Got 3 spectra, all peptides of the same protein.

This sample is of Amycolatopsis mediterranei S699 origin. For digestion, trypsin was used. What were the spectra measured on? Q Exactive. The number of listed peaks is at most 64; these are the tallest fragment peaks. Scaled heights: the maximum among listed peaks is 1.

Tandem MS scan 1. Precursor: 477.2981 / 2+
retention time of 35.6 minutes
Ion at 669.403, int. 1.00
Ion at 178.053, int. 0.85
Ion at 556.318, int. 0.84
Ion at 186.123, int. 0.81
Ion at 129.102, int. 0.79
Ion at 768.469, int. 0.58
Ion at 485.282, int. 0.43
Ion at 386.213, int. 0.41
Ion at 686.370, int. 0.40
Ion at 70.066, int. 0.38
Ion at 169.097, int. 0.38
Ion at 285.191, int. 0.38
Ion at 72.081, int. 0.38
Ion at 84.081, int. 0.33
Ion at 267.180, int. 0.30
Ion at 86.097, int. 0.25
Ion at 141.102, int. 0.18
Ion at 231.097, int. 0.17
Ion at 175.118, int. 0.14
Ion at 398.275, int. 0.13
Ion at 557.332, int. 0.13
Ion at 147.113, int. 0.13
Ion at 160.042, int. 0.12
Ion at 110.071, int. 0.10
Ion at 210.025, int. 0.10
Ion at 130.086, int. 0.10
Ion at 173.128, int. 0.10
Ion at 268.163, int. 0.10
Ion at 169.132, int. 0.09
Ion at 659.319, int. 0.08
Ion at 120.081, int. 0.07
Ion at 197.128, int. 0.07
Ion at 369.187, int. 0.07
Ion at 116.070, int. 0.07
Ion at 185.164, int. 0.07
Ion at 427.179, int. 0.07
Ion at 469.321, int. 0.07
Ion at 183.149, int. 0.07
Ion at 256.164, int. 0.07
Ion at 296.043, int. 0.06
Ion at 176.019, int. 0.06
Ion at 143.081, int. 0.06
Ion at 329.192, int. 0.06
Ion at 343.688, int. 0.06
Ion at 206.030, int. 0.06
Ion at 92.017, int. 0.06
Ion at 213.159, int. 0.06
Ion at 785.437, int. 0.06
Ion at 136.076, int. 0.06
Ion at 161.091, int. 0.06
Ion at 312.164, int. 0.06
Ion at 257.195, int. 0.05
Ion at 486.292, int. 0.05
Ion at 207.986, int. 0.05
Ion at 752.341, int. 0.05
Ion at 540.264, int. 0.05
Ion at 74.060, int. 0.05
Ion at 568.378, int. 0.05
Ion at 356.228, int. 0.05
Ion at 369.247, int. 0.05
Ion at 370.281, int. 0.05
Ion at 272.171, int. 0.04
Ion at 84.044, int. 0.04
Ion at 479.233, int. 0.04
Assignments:
m/z 175.118: y1
m/z 329.192: y3
m/z 386.213: y4
m/z 485.282: y5
m/z 556.318: y6
m/z 669.403: y7
m/z 768.469: y8
m/z 186.123: b2
m/z 285.191: b3
m/z 398.275: b4
m/z 568.378: b6
m/z 312.164: y3-NH3
m/z 369.187: y4-NH3
m/z 169.097: b2-NH3
m/z 267.180: b3-H2O
m/z 268.163: b3-NH3
m/z 257.195: a3
m/z 370.281: a4
m/z 185.164: internal VL-CO
m/z 213.159: internal VL
m/z 70.066: imm P
m/z 72.081: imm V
m/z 84.081: imm K-NH3
m/z 86.097: imm L/I
Top hit: GKVLAVGPGR (99%)

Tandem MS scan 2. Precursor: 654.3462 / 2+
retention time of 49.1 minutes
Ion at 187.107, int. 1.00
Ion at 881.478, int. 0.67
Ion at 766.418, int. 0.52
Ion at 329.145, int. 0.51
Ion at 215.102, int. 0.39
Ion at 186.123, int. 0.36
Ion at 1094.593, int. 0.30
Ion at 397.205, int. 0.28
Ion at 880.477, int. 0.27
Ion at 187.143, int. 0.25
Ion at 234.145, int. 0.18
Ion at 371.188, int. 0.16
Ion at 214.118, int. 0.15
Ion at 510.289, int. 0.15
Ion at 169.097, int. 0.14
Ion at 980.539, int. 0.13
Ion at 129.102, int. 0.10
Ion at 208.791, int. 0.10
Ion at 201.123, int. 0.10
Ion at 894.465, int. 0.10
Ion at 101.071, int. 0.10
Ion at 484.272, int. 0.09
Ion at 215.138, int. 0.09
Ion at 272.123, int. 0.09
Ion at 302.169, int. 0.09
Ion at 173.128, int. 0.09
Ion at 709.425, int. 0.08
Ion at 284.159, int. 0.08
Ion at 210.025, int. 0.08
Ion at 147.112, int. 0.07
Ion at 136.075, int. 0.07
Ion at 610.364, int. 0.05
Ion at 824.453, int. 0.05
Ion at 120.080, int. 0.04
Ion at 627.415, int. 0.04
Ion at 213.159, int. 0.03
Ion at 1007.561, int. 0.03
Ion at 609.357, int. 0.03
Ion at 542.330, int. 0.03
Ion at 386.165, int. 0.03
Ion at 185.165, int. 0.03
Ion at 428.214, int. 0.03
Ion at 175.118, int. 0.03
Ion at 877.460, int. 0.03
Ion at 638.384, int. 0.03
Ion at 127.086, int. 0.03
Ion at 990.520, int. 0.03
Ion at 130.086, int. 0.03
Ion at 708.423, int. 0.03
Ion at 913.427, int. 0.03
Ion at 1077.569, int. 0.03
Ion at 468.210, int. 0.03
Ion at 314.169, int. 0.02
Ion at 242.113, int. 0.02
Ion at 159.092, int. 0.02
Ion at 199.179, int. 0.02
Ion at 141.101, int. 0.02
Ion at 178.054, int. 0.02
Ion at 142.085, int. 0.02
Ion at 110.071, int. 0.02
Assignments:
m/z 147.112: y1
m/z 234.145: y2
m/z 397.205: y3
m/z 510.289: y4
m/z 609.357: y5
m/z 708.423: y6
m/z 880.477: y8
m/z 215.102: b2
m/z 329.145: b3
m/z 428.214: b4
m/z 129.102: y1-H2O
m/z 130.086: y1-NH3
m/z 468.210: b5-NH3
m/z 894.465: b9-NH3
m/z 187.107: a2
m/z 185.165: internal VI-CO
m/z 186.123: internal VN-CO
m/z 213.159: internal VI
m/z 214.118: internal VN
m/z 272.123: internal VGD
m/z 314.169: internal DVV
m/z 371.188: internal VGDV
m/z 386.165: internal NVGD
m/z 136.075: imm Y
Top hit: DVNVGDVVIYSK (99%)

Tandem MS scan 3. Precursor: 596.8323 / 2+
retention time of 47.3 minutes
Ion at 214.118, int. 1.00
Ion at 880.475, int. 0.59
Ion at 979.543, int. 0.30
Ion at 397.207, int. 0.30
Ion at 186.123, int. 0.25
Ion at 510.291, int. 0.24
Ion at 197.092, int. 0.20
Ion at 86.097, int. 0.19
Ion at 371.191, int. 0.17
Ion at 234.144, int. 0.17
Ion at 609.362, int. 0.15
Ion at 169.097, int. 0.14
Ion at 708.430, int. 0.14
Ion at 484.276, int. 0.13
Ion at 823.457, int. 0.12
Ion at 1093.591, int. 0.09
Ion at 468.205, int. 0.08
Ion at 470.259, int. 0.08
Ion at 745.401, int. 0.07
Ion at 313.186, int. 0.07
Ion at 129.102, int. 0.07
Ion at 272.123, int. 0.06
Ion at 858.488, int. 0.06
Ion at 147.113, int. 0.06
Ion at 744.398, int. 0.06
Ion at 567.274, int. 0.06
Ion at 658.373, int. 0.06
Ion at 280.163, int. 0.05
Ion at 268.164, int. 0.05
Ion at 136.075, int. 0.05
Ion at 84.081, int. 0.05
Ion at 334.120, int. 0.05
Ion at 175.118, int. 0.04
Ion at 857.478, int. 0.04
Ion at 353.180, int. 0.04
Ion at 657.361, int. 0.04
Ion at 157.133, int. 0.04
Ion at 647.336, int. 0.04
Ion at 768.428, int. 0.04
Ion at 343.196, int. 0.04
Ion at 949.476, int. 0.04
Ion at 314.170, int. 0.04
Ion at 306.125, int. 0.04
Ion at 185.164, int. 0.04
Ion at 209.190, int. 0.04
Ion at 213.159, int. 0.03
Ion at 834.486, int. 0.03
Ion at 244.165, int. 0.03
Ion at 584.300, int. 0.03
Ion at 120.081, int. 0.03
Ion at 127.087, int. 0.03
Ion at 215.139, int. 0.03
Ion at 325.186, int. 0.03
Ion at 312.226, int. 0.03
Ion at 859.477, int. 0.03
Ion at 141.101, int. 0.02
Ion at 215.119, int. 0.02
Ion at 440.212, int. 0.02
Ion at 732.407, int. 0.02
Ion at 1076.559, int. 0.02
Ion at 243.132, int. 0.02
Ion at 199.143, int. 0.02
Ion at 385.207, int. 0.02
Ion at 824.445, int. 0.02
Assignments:
m/z 147.113: y1
m/z 234.144: y2
m/z 397.207: y3
m/z 510.291: y4
m/z 609.362: y5
m/z 708.430: y6
m/z 823.457: y7
m/z 880.475: y8
m/z 979.543: y9
m/z 1093.591: y10
m/z 214.118: b2
m/z 313.186: b3
m/z 584.300: b6
m/z 129.102: y1-H2O
m/z 1076.559: y10-NH3
m/z 197.092: b2-NH3
m/z 353.180: b4-NH3
m/z 468.205: b5-NH3
m/z 567.274: b6-NH3
m/z 186.123: a2
m/z 185.164: internal VI-CO
m/z 199.143: internal VV
m/z 213.159: internal VI
m/z 272.123: internal VGD
m/z 312.226: internal VVI
m/z 314.170: internal DVV
m/z 371.191: internal VGDV
m/z 84.081: imm K-NH3
m/z 86.097: imm L/I
m/z 136.075: imm Y
m/z 215.119: b2+i
Top hit: VNVGDVVIYSK (99%)

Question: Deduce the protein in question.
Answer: Co-chaperonin GroES (groES, A0A9R0U660).

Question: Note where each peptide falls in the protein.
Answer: GKVLAVGPGR (40-49), DVNVGDVVIYSK (60-71), VNVGDVVIYSK (61-71).

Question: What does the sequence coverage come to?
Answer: The protein has 97 residues and they cover 22 of them (23%).